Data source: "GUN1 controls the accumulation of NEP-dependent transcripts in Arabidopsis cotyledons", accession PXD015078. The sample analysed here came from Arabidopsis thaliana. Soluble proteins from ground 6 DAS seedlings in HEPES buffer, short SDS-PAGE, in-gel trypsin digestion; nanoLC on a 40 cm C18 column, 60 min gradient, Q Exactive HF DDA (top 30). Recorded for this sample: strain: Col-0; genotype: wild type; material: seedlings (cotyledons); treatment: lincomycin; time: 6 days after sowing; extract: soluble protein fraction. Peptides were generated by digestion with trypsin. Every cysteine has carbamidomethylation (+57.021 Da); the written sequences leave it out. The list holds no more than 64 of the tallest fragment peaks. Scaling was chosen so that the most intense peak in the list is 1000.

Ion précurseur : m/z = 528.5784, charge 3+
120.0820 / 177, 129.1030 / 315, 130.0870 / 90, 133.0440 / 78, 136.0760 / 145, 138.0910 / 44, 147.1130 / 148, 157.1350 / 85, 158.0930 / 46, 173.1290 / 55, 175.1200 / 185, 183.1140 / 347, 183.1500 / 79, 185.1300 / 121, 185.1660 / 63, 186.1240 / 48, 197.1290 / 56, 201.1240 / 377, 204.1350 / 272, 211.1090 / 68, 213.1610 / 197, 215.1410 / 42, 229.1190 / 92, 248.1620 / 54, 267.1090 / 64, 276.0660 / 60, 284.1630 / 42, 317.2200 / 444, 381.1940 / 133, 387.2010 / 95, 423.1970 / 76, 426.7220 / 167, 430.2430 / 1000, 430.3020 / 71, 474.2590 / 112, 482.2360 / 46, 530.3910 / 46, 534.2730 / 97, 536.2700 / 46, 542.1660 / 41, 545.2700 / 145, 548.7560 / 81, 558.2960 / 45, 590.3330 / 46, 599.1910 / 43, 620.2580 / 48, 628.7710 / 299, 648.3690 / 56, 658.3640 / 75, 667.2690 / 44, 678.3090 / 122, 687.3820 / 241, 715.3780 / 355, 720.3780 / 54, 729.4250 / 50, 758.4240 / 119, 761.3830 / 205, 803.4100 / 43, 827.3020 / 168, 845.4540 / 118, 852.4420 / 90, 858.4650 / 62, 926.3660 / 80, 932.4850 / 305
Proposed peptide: EVVCDEHGIDPTGR [confident]
Formula: C64H102N20O25S
Bond coverage: 9 of 13
Precursor neutral mass: 1582.713 Da
Termini: one end was not made by the enzyme
Order taken from the database: E1-V2, D5-E6, P11-G13
Assignments:
120.0820 / 177 "unknown", 129.1030 / 315 "unknown", 130.0870 / 90 "unknown", 133.0440 / 78 "immonium C(cam)", 136.0760 / 145 "unknown", 138.0910 / 44 "unknown", 147.1130 / 148 "unknown", 157.1350 / 85 "unknown", 158.0930 / 46 "y1-NH3", 173.1290 / 55 "unknown", 175.1200 / 185 "y1", 183.1140 / 347 "unknown", 183.1500 / 79 "unknown", 185.1300 / 121 "unknown", 185.1660 / 63 "unknown", 186.1240 / 48 "unknown", 197.1290 / 56 "unknown", 201.1240 / 377 "a2", 204.1350 / 272 "unknown", 211.1090 / 68 "b2-H2O", 213.1610 / 197 "unknown", 215.1410 / 42 "unknown", 229.1190 / 92 "b2", 248.1620 / 54 "unknown", 267.1090 / 64 "unknown", 276.0660 / 60 "unknown", 284.1630 / 42 "unknown", 317.2200 / 444 "unknown", 381.1940 / 133 "unknown", 387.2010 / 95 "unknown", 423.1970 / 76 "unknown", 426.7220 / 167 "y8²⁺", 430.2430 / 1000 "y4", 430.3020 / 71 "unknown", 474.2590 / 112 "unknown", 482.2360 / 46 "y9-H2O²⁺", 530.3910 / 46 "unknown", 534.2730 / 97 "unknown", 536.2700 / 46 "unknown", 542.1660 / 41 "int(CDEH)", 545.2700 / 145 "y5", 548.7560 / 81 "y10²⁺", 558.2960 / 45 "unknown", 590.3330 / 46 "unknown", 599.1910 / 43 "unknown", 620.2580 / 48 "y11-NH3²⁺", 628.7710 / 299 "y11²⁺", 648.3690 / 56 "unknown", 658.3640 / 75 "y6", 667.2690 / 44 "unknown", 678.3090 / 122 "y12²⁺", 687.3820 / 241 "unknown", 715.3780 / 355 "y7", 720.3780 / 54 "unknown", 729.4250 / 50 "unknown", 758.4240 / 119 "unknown", 761.3830 / 205 "unknown", 803.4100 / 43 "unknown", 827.3020 / 168 "unknown", 845.4540 / 118 "unknown", 852.4420 / 90 "y8", 858.4650 / 62 "unknown", 926.3660 / 80 "b8", 932.4850 / 305 "unknown"